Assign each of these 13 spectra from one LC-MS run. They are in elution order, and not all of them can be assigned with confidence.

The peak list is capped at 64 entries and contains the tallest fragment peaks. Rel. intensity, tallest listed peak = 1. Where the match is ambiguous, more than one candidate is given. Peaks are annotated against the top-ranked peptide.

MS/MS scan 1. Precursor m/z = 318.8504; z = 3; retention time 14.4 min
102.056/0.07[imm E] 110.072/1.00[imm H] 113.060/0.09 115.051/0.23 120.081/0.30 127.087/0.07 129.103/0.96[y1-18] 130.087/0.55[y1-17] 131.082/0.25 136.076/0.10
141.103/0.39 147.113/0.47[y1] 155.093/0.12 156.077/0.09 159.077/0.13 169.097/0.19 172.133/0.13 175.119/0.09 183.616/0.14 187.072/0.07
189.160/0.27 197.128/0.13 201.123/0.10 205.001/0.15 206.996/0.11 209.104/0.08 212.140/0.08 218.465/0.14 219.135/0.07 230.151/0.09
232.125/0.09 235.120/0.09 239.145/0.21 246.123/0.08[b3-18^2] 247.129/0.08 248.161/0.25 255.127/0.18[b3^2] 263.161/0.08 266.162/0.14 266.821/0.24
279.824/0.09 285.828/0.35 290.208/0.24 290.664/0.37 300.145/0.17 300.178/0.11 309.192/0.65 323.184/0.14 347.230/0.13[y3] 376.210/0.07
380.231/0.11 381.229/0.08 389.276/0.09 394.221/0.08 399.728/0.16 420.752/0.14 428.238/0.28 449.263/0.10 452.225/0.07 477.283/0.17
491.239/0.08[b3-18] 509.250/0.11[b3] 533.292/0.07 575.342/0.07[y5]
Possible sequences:
1. HK(+114.04)EVLSK (strong, 90%)
Protein: Cytoplasmic dynein 1 heavy chain 1 (DYNC1H1, Q14204); Termini: one end was not made by the enzyme

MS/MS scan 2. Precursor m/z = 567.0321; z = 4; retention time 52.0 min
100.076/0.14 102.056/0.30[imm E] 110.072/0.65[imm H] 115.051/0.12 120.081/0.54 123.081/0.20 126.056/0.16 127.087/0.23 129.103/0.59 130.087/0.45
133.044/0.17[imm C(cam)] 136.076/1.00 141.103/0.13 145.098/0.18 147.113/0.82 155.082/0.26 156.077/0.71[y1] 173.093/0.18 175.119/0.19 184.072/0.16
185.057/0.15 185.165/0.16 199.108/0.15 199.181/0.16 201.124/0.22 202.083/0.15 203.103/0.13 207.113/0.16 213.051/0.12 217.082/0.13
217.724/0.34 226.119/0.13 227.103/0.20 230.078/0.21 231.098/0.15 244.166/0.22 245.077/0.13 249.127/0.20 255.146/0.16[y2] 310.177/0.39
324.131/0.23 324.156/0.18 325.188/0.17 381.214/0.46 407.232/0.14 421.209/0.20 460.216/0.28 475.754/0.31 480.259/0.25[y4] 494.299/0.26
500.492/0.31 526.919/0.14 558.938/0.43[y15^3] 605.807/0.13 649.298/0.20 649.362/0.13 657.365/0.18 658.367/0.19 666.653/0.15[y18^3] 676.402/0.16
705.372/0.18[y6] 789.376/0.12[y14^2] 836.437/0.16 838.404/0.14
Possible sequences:
1. LGPPPEPPGGLC(+57.02)HGH(+57.02)PQPQVH (very weak, 20%)
2. LGPPPEPPGGLC(+57.02)H(+57.02)GHPQPQVH (very weak, 15%)
3. (+57.02)-LGPPPEPPGGLC(+57.02)HGHPQPQVH (very weak, 5%)

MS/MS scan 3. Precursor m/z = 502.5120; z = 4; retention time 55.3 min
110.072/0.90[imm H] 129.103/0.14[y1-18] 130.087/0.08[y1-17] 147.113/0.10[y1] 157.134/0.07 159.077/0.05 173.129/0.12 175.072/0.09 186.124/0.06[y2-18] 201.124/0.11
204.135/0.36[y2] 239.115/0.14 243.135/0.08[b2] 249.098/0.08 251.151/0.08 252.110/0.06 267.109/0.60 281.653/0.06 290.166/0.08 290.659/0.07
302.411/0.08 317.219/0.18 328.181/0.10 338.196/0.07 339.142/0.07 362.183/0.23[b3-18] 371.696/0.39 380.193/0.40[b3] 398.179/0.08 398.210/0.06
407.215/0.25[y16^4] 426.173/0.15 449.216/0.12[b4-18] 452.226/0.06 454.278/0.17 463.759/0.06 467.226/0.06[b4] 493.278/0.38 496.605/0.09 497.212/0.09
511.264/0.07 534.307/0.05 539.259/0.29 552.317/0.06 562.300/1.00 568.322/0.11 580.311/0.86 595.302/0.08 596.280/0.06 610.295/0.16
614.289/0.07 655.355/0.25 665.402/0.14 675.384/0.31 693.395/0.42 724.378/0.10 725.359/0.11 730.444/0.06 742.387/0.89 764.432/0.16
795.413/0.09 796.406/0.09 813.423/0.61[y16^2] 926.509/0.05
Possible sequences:
1. ELHSVASGIM(+15.99)LVGDGYRGK via the M+2 peak (moderate, 70%)

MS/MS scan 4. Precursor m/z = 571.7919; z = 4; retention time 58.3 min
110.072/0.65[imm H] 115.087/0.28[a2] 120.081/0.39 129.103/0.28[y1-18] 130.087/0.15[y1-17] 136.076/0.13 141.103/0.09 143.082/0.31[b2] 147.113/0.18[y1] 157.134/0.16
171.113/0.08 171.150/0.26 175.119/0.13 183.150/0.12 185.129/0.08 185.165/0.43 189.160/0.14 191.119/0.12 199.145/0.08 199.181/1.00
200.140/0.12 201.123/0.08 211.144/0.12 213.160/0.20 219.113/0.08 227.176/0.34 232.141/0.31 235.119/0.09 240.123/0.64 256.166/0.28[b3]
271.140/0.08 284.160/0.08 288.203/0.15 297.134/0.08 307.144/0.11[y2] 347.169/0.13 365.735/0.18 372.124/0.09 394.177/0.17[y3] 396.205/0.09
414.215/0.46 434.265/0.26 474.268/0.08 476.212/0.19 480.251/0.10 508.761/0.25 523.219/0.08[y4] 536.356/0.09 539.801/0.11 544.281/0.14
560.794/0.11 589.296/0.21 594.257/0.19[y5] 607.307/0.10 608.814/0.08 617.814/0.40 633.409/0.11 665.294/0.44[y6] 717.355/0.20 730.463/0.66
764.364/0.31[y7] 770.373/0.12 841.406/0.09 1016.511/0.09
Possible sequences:
1. AAIVVN(+0.98)GHGM(+15.99)TPLK(+114.04)VAAESC(+57.02)K (strong, 90%)
Protein: Protein fem-1 homolog B (FEM1B, Q9UK73)

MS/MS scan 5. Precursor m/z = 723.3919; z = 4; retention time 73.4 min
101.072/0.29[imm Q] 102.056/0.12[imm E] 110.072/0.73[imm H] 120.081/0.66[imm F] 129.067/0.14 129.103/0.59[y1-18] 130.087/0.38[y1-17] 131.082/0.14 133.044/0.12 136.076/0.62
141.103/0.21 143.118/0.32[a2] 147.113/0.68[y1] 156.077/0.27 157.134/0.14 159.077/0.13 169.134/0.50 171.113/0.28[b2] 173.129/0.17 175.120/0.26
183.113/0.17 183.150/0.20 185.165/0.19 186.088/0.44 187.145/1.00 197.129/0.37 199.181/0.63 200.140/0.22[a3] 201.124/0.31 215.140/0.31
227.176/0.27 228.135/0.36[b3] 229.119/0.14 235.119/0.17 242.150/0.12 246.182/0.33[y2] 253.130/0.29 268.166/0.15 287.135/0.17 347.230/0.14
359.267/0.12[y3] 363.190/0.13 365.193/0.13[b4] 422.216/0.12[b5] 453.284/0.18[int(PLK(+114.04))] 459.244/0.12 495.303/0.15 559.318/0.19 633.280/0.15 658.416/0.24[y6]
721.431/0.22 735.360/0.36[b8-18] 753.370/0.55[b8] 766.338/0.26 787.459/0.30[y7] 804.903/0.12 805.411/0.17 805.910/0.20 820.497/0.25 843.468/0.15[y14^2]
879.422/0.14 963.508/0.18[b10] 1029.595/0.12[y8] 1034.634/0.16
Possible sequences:
1. LGGHGPSFPLK(+114.04)GITEQQK(+114.04)EGLEIVK (strong, 90%)
Protein: X-ray repair cross-complementing protein 5 (XRCC5, P13010)

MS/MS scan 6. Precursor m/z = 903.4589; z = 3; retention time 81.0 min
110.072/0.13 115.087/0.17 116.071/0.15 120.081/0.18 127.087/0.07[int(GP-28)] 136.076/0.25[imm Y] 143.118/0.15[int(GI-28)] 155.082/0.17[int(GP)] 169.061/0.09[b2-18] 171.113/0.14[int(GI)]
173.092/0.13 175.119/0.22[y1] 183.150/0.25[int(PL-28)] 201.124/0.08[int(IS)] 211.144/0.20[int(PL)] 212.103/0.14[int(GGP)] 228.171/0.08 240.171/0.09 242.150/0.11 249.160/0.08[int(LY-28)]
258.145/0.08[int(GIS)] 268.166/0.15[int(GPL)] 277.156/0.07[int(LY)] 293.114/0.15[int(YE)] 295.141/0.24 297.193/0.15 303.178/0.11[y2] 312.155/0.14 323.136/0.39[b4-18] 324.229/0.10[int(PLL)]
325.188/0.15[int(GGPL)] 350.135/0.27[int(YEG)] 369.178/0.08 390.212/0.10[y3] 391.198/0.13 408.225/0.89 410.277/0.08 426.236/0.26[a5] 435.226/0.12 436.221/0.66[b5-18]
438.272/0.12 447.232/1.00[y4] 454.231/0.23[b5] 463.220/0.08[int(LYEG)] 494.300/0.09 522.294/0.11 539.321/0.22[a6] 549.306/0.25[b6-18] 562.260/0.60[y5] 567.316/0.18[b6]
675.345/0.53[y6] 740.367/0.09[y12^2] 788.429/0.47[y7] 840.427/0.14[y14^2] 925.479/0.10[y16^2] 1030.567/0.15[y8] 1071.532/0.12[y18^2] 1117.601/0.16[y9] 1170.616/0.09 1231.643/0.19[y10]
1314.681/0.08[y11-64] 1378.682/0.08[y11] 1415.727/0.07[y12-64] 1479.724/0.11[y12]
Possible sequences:
1. EGGPLLYEGISLTM(+15.99)NSK(+114.04)LLN(+0.98)GSQR (strong, 90%)
Protein: Prolyl 3-hydroxylase 1 (P3H1, Q32P28)

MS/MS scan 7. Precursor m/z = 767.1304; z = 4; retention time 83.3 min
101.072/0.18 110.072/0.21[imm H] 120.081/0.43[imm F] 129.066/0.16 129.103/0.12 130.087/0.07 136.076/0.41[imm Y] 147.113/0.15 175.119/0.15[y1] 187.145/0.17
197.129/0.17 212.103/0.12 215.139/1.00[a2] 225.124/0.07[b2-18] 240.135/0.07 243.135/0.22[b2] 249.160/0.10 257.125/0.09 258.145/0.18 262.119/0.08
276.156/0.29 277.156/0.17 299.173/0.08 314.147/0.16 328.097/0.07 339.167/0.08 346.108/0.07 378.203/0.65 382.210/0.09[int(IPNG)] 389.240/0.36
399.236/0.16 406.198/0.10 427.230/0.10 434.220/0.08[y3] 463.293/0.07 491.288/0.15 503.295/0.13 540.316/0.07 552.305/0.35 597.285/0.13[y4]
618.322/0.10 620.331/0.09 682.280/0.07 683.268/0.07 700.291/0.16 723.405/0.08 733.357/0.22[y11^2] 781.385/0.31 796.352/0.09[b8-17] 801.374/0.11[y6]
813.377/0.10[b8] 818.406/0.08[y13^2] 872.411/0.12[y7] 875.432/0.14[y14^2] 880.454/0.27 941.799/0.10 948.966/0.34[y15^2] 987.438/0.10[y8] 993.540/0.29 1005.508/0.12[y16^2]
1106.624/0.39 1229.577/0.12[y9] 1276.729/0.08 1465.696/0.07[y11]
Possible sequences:
1. EIPNGNTSELIFNAVHVK(+114.04)DAGFYVC(+57.02)R via the M+1 peak (strong, 85%)
2. EIPN(+0.98)GNTSELIFNAVHVK(+114.04)DAGFYVC(+57.02)R (very weak, 10%)
Protein: Mucosa-associated lymphoid tissue lymphoma translocation protein 1 (MALT1, Q9UDY8)

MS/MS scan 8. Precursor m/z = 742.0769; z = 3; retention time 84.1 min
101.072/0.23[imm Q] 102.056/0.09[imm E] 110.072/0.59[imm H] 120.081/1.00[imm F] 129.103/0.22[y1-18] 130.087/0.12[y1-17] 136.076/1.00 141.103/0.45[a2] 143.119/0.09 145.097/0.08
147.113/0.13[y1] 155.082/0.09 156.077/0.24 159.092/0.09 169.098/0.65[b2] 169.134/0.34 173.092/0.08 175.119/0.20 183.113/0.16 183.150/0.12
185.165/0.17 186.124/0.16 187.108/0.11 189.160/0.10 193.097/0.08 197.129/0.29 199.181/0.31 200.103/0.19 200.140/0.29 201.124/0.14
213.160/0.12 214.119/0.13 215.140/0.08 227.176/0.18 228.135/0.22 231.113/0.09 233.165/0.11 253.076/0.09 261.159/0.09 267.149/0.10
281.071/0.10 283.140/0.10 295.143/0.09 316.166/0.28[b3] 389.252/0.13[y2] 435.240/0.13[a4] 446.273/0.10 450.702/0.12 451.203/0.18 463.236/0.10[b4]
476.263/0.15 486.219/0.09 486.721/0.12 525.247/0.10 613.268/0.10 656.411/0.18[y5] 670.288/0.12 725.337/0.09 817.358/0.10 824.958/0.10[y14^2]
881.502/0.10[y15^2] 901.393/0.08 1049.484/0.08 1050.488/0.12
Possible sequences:
1. PAFFLESVDAHLQIGPLK(+114.04)K (strong, 85%)
Protein: E3 ubiquitin-protein ligase TRIM47 (TRIM47, Q96LD4)

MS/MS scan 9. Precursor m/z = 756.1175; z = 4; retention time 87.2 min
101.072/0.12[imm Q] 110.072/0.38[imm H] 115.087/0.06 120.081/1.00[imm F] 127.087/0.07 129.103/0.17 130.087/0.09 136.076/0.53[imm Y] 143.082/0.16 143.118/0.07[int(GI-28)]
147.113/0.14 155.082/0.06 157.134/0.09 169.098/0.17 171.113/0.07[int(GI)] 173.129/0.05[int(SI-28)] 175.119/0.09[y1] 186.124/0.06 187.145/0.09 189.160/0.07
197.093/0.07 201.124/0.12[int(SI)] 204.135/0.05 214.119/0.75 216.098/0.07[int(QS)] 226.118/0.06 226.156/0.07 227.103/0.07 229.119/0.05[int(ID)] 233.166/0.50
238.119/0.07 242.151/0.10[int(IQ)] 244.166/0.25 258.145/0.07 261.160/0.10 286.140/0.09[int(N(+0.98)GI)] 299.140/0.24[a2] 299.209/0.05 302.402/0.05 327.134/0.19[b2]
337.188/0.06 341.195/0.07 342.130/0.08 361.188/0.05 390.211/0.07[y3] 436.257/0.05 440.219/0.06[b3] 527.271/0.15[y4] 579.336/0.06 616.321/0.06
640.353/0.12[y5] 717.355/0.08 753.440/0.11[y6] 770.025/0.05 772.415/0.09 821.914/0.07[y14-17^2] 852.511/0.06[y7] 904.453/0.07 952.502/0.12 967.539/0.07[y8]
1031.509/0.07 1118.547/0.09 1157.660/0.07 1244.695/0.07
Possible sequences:
1. YYIQN(+0.98)GIQSFM(+15.99)QNYSSIDVLLHQSR (weak, 55%)
2. YYIQNGIQSFM(+15.99)QN(+0.98)YSSIDVLLHQSR (very weak, 25%)
3. YYIQNGIQSFM(+15.99)Q(+0.98)NYSSIDVLLHQSR (very weak, 5%)
Protein: DNA-dependent protein kinase catalytic subunit (PRKDC, P78527)

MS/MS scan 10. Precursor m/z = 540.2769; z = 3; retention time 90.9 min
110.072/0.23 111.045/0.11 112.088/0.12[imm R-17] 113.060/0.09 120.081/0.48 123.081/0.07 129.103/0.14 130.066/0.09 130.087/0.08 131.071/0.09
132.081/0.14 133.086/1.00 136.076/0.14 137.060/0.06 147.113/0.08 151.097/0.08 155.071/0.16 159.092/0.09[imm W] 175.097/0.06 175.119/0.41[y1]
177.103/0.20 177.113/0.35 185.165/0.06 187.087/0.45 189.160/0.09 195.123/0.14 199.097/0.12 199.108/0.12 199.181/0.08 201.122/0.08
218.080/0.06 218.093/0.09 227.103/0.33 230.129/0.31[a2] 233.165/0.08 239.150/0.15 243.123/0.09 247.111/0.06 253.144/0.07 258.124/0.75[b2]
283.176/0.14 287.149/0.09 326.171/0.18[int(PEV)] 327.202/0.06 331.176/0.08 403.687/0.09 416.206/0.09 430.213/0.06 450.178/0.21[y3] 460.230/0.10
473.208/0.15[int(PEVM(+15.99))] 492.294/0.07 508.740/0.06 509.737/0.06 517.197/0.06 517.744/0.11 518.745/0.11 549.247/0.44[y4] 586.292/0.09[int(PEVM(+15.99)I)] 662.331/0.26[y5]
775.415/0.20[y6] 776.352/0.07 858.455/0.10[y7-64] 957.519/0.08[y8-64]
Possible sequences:
1. AWLPEVM(+15.99)ILVC(+57.02)DR via the M+1 peak (very strong, 98%)
Protein: Alpha- and gamma-adaptin-binding protein p34 (AAGAB, Q6PD74)

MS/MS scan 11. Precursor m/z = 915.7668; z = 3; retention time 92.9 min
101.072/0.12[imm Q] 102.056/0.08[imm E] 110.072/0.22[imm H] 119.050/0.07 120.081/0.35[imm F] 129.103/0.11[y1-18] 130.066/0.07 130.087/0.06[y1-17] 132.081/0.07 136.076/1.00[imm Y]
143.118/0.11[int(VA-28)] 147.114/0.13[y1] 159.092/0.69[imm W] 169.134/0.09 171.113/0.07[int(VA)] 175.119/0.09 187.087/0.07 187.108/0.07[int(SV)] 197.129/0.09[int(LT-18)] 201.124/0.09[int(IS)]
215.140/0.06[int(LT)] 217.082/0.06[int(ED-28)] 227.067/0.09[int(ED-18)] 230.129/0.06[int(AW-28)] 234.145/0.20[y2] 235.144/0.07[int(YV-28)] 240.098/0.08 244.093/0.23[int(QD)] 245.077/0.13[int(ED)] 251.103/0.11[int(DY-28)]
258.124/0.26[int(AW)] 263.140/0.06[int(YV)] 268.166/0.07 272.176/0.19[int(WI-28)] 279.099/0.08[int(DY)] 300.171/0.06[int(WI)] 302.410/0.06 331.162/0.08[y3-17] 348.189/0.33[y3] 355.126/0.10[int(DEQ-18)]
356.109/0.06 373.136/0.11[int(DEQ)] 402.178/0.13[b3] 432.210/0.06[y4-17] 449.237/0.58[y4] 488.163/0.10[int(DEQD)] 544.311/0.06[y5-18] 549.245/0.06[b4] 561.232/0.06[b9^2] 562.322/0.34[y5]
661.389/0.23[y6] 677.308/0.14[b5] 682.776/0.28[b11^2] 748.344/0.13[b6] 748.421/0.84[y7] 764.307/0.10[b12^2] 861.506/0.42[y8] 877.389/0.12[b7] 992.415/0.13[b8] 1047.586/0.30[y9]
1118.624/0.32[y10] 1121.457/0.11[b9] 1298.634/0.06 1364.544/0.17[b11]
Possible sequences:
1. TYHFQAEDEQDYVAWISVLTNSK via the M+1 peak (very strong, 99%)
Protein: Arf-GAP with SH3 domain, ANK repeat and PH domain-containing protein 1 (ASAP1, Q9ULH1)

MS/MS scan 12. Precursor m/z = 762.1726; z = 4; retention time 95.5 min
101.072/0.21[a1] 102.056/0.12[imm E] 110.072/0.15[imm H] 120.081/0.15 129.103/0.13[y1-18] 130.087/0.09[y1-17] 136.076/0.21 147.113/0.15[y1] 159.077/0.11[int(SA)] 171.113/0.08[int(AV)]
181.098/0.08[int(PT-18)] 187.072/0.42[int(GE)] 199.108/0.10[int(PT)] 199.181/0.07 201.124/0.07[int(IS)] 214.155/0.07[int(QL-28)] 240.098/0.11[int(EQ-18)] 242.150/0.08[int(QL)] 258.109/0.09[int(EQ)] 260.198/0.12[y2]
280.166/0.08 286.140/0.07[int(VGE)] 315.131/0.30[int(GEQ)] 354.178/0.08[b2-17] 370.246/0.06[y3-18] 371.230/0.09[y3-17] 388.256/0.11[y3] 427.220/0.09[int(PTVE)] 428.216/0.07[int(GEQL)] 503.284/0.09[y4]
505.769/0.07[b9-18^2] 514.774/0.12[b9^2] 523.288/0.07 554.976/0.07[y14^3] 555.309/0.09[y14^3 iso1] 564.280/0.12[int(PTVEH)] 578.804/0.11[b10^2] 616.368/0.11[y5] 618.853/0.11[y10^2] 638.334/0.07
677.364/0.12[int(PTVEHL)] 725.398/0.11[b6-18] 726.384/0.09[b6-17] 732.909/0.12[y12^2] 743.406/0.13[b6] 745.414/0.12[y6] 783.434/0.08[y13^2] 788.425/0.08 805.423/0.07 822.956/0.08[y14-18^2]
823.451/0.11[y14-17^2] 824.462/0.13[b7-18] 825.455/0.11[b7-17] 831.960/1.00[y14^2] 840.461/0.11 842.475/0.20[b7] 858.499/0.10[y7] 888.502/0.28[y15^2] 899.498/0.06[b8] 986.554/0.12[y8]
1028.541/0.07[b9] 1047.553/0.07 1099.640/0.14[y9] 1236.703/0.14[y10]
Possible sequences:
1. QK(+114.04)TISAVGEQLLPTVEHLQLELDQLK via the M+1 peak (very strong, 99%)
Protein: SUN domain-containing protein 1 (SUN1, O94901)

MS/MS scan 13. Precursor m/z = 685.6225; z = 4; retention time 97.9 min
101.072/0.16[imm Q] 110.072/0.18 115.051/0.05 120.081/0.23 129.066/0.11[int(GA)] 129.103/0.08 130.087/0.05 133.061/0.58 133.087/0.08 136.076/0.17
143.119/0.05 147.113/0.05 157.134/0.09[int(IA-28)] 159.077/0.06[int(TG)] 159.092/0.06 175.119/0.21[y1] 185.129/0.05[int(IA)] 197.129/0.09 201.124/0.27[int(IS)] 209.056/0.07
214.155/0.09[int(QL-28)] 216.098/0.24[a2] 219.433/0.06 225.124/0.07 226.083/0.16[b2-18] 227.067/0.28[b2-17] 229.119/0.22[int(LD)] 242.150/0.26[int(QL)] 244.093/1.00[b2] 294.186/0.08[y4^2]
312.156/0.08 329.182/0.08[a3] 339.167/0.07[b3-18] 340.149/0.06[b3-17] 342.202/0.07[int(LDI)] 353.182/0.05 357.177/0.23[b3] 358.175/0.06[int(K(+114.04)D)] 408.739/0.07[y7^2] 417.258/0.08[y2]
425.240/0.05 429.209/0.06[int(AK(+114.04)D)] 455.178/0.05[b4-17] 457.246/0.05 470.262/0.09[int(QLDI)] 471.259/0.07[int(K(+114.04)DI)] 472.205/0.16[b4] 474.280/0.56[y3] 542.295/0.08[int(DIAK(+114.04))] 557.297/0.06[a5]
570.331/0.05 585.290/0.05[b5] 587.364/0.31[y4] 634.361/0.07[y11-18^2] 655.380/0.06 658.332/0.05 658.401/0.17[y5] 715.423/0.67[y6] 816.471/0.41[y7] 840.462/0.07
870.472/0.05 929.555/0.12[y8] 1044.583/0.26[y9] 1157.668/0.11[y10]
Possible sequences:
1. DQLDIAK(+114.04)DISQLQIDLTGALGK(+114.04)R (strong, 90%)
Protein: Tetratricopeptide repeat protein 27 (TTC27, Q6P3X3)

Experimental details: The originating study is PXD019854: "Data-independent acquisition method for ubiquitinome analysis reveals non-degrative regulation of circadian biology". The biological source of the sample is Homo sapiens. Experimental condition: strain: U2OS; material: cells; treatment: MG132 (proteasome inhibitor); dose: 10 µM; time: 4 h; medium: DMEM with 10% fetal bovine serum; extract: diGly (K-ε-GG) antibody enrichment; fraction: pool P1. The peptides come from proteins digested with trypsin. The measurements used Q Exactive as the mass spectrometer and HCD for fragmentation.